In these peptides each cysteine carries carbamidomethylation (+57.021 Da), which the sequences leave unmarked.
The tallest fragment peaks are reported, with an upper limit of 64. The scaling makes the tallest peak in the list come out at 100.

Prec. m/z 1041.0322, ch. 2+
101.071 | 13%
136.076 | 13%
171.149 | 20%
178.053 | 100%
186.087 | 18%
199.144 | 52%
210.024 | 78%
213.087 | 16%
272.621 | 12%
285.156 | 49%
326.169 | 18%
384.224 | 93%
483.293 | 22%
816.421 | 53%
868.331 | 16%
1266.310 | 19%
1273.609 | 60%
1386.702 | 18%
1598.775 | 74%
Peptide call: VVGQVPDLPSCLPLTDNTR [high]
Modifications: only the fixed ones | Formula: C89H149N25O30S | Theoretical neutral mass: 2080.0623 Da | Precursor error: -6.0 ppm | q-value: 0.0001 | Measured neutral mass: 2080.050 Da | Stretches of unproven order: G3-Q4, P6-D7, P9-L12, P13-R19
What each peak is: 101.071 = immonium Q | 171.149 = a2 | 186.087 = internal-GQ | 199.144 = b2 | 213.087 = internal-PD | 285.156 = internal-VGQ | 326.169 = internal-PDL | 384.224 = b4 | 483.293 = b5 | 816.421 = y7 | 1273.609 = y11 | 1386.702 = y12 | 1598.775 = y14

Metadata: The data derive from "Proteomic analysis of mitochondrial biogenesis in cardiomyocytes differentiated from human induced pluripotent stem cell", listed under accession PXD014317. The study's record names Homo sapiens and Mus musculus. Conditions of this sample: material: heart; time: neonatal (postnatal day 1); extract: mitochondria-enriched protein extract. The peptides come from proteins digested with trypsin. The peptides were measured on Q Exactive.